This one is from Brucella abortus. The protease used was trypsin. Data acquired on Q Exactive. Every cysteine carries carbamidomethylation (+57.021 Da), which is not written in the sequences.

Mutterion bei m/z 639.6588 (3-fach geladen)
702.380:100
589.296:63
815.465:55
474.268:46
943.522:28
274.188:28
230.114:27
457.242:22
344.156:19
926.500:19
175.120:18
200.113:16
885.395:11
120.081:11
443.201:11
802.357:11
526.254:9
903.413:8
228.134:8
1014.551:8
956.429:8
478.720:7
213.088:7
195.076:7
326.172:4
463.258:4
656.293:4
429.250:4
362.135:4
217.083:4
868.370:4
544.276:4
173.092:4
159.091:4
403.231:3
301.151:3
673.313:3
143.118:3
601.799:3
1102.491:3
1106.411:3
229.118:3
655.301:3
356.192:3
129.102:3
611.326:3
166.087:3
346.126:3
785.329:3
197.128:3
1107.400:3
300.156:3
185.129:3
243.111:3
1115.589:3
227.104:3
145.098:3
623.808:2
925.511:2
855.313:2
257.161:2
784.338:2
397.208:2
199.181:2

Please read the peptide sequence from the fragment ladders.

Neutral mass 1915.955 Da (precursor m/z 639.6588, 3+).

Stepping through the y ions from the C-terminus, beginning from water plus a proton (19.018):
y1 175.120: +156.102 = R
y2 274.188: +99.068 = V
y3 403.231: +129.043 = E
y4 474.268: +71.037 = A
y5 589.296: +115.028 = D
y6 702.380: +113.084 = L/I
y7 815.465: +113.085 = L/I
y8 943.522: +128.057 = Q
y9 1014.551: +71.029 = A
From the final y ion to the whole peptide (MH+): 902.41 = a gap, left open

Reading the b ions from the N-terminus, with a proton (1.007) as the start:
b2 230.114: +229.107 = a gap that may be Q + T (this step gives no order)
b3 344.156: +114.042 = N
b4 457.242: +113.086 = L/I
b5 544.276: +87.034 = S
b6 673.313: +129.037 = E
b7 802.357: +129.044 = E
b8 903.413: +101.056 = T
b10 1102.491: +199.078 = a gap that may be A + Q (this step gives no order)

These singly charged ions give only part of the sequence: [229.107]NLSEETAQLLDAEVR. Mass does not tell L from I, so L stands for either.

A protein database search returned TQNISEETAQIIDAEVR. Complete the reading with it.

The gap of 229.107 is TQ, calculated 229.106.
Calculated mass 1915.949 Da; observed 1915.955 Da.

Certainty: 99%
Explained peaks: 145.10 (int TA-28); 173.09 (int TA); 175.12 (y1); 213.09 (b2-17); 217.08 (int SE); 228.13 (int NI); 229.12 (int ID); 230.11 (b2); 243.11 (int QN); 257.16 (y2-17); 274.19 (y2); 300.16 (int IDA); 301.15 (int TAQ); 344.16 (b3); 346.13 (int SEE); 356.19 (int QNI); 403.23 (y3); 457.24 (b4); 463.26 (y8-18^2); 474.27 (y4); 544.28 (b5); 589.30 (y5); 655.30 (b6-18); 656.29 (b6-17); 673.31 (b6); 702.38 (y6); 784.34 (b7-18); 785.33 (b7-17); 802.36 (b7); 815.47 (y7); 885.40 (b8-18); 903.41 (b8); 925.51 (y8-18); 926.50 (y8-17); 943.52 (y8); 956.43 (b9-18); 1014.55 (y9); 1102.49 (b10)